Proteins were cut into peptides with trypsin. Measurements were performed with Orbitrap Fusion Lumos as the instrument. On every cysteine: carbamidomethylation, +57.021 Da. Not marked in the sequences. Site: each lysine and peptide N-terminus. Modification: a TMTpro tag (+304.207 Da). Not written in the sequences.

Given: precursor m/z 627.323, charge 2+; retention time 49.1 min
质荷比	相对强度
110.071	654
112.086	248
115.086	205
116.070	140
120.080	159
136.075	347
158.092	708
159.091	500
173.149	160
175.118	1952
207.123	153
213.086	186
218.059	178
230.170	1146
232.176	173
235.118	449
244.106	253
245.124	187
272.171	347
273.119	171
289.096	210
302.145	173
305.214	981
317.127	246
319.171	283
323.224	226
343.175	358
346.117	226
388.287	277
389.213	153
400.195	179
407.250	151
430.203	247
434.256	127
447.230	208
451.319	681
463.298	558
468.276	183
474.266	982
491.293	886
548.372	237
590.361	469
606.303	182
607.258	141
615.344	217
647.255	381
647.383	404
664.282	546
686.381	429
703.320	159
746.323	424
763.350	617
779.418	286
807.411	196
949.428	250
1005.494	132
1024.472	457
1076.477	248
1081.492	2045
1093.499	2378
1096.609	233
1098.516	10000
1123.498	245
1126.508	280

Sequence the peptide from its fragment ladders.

The precursor at m/z 627.323 with charge 2+ has a neutral mass of 1252.631 Da.

For the y series, read from the C-terminus and start from water plus a proton (19.018):
y1 175.118: +156.100 = R
y3 319.171: +144.053 = a gap that fits G + S (order open)
y4 447.230: +128.059 = Q
y5 607.258: +160.028 = C(+57.02)
y6 664.282: +57.024 = G
y7 763.350: +99.068 = V
Going from the last y ion to the whole peptide (MH+): 490.29 = W with the terminal +304.21

b series, read from the N-terminus, beginning at a proton (1.007):
b1 491.293: +490.286 = W with the terminal +304.21
b2 590.361: +99.068 = V
b3 647.383: +57.022 = G
b4 807.411: +160.028 = C(+57.02)

These steps get as far as WVGCQ[144.053]R, leaving the gaps open.

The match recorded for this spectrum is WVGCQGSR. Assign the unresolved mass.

144.053: GS, 144.053 by calculation
Total: 1252.631 Da calculated, 1252.631 Da from the precursor.

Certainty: almost certain
Interpreted peaks: y1 (175.118); y3 (319.171); y4 (447.230); y5 (607.258); y6 (664.282); y7 (763.350); b1 (491.293); b2 (590.361); b3 (647.383); b4 (807.411); y1-NH3 (158.092); y2-NH3 (245.124); y3-NH3 (302.145); y4-NH3 (430.203); y6-NH3 (647.255); y7-NH3 (746.323); a1 (463.298); a4 (779.418); internal QGS (273.119); internal VGC (317.127); internal GCQ (346.117); R-NH3 immonium (112.086); W immonium (159.091); cleaved tag (305.214)